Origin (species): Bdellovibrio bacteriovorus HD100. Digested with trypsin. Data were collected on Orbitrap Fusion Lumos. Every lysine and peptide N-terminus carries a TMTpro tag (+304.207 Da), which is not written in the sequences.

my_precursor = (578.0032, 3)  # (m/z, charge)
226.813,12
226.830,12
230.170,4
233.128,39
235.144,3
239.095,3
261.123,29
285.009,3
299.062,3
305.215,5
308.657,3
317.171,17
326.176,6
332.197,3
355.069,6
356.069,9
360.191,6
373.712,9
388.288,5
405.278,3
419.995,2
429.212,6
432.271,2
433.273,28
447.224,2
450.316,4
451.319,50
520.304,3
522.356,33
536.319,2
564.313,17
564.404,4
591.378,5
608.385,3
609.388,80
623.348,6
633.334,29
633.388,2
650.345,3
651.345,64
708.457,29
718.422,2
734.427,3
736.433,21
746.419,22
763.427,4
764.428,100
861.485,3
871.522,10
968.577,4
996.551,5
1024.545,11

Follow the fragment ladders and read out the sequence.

Charge 3+ and m/z 578.0032 put the neutral mass of the precursor at 1730.988 Da.

y fragments, read from the C-terminus, starting with one water and one proton (19.018):
y1 451.319: +432.301 = K(+304.21)
y2 522.356: +71.037 = A
y3 609.388: +87.032 = S
y4 708.457: +99.069 = V
y5 871.522: +163.065 = Y
y6 968.577: +97.055 = P
From the last y ion up to MH+: 763.42 = an open gap

Stepping through the b ions from the N-terminus, beginning from a proton (1.007):
b1 433.273: +432.266 = Q with the terminal +304.21
b2 564.313: +131.040 = M
b3 651.345: +87.032 = S
b4 764.428: +113.083 = L/I
b5 861.485: +97.057 = P
b6 1024.545: +163.060 = Y

So the match is QMSLPYVSAK, and its mass works out to 1730.989 Da. The steps do not tell L from I, so the letters chosen there are not shown by the ladders.

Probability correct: 99%
What each peak is:
ion	m/z
b4	764.428
y3	609.388
b3	651.345
y1	451.319
PY-CO internal	233.128
y2	522.356
b3-H2O	633.334
y4	708.457
PY internal	261.123
b1	433.273
b4-H2O	746.419
a4	736.433
b2	564.313
b6	1024.545
y5	871.522
PYV internal	360.191
a3	623.348
a6	996.551
y3-H2O	591.378
cleaved tag	305.215
y6	968.577
a1	405.278
b5	861.485
a2	536.319
PYVS internal	447.224